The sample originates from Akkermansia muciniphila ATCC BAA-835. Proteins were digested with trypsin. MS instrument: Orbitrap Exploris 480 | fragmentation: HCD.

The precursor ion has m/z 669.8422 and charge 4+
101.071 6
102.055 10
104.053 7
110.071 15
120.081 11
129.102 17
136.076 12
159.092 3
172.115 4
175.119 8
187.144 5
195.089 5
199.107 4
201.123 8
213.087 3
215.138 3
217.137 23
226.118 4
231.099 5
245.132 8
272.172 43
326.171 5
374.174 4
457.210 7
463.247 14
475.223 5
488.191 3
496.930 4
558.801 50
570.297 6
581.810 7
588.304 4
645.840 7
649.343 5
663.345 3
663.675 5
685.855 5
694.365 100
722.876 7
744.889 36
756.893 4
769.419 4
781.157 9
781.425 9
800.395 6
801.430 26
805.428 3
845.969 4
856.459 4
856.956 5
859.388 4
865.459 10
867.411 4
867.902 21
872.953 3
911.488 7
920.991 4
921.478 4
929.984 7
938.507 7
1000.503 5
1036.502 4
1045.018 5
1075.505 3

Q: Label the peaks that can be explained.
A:
- y(1), 175.12
- y(9)²⁺, 581.81
- y(10)²⁺, 645.84
- y(11)²⁺, 694.37
- y(11)³⁺, 463.25
- y(12)²⁺, 744.89
- y(12)³⁺, 496.93
- y(13)²⁺, 801.43
- y(14)²⁺, 865.46
- y(15)²⁺, 929.98
- y(16)³⁺, 663.35
- y(17)²⁺, 1045.02
- b(2), 245.13
- b(3), 374.17
- b(4), 475.22
- b(5), 588.30
- b(9), 1075.51
- y(11)-NH3²⁺, 685.86
- y(14)-H2O²⁺, 856.46
- y(14)-NH3²⁺, 856.96
- y(15)-NH3²⁺, 921.48
- y(17)-NH3²⁺, 1036.50
- b(4)-H2O, 457.21
- b(5)-H2O, 570.30
- b(7)-H2O, 800.40
- a(2), 217.14
- TI-CO internal, 187.14
- TP internal, 199.11
- ET-H2O internal, 213.09
- TI internal, 215.14
- PQ internal, 226.12
- ET internal, 231.10
- imm. Q, 101.07
- imm. E, 102.06
- imm. M, 104.05
- imm. F, 120.08
- imm. W, 159.09
- y(16)³⁺ iso1, 663.68

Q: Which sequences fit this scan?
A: MIETITEEQLTPQQAEFWVRAR (0.99)

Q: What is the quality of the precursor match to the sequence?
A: The theoretical m/z is 669.8417, which gives an error of +0.7 ppm.

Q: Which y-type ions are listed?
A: y1, y9, y10, y11, y12, y13, y14, y15, y16 and y17.

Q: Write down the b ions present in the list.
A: b2, b3, b4, b5 and b9.